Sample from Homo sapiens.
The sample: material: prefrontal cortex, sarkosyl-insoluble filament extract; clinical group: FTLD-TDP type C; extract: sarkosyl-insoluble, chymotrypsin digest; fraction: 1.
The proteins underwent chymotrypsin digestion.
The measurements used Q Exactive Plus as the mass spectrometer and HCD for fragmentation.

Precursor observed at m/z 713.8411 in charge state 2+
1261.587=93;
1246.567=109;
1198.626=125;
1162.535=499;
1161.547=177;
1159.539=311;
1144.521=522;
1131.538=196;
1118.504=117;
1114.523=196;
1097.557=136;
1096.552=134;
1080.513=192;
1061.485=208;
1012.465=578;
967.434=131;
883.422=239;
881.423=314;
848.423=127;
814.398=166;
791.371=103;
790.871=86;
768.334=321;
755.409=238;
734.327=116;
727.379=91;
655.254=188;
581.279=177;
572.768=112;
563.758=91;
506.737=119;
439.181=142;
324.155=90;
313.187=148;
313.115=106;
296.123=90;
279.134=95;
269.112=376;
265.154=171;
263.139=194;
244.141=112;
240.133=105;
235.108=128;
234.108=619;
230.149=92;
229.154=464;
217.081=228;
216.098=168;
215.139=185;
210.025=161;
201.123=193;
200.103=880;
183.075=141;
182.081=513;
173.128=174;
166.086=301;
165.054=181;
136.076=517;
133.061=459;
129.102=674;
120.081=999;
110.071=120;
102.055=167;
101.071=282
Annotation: [(166.086, "y1 +F"), (265.154, "y2 +V"), (1096.552, "y10"), (1061.485, "b10"), (1162.535, "b11 +T"), (1261.587, "b12 +V"), (313.115, "b3-H2O"), (1144.521, "b11-H2O"), (572.768, "b11-H2O^2"), (101.071, "imm. Q"), (120.081, "imm. F"), (1097.557, "y10 isotope")]
Rank 1: DSQSTLRDSATVF (90%)
Formula: C59H95N17O24
Explained intensity: 23%
Bond coverage: 4 of 12
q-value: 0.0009
Protein: Atlastin-1 (ATL1, Q8WXF7)
Taxon: Homo sapiens
Precursor neutral mass: 1425.668 Da
Residues the ladder does not order: D1-Q3, S4-A10